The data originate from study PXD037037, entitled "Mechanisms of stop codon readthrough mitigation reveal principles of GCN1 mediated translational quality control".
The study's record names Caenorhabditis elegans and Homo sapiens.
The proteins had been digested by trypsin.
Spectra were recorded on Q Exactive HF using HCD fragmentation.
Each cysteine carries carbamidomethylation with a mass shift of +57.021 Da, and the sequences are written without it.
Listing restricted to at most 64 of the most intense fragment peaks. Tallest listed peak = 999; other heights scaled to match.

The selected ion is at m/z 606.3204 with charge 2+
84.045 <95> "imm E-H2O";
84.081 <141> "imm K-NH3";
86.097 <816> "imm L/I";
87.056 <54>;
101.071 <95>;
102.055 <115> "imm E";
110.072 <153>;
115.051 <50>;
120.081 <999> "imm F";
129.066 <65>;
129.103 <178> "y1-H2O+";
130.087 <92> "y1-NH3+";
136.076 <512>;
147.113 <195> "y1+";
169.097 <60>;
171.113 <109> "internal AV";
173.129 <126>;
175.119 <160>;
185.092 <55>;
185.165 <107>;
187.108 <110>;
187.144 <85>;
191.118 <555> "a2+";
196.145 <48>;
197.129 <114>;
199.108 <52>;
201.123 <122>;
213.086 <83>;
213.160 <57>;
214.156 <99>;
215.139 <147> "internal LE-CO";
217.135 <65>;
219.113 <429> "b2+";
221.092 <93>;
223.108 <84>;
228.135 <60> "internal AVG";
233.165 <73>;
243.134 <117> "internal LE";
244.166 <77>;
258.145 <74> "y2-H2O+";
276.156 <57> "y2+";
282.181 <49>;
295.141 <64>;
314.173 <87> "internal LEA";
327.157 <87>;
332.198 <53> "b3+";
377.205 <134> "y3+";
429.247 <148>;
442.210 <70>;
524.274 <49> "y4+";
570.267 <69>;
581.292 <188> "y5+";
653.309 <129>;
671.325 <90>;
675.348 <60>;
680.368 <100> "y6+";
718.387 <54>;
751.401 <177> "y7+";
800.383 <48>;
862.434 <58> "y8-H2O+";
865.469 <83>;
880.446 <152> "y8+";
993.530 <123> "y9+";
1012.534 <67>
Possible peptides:
#1 AFLEAVGFTEK, 99%
Theoretical neutral mass: 1210.6234 Da | Mass error: +2.4 ppm | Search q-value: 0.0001 | Measured neutral mass: 1210.626 Da | Residues the ladder does not order: A1-F2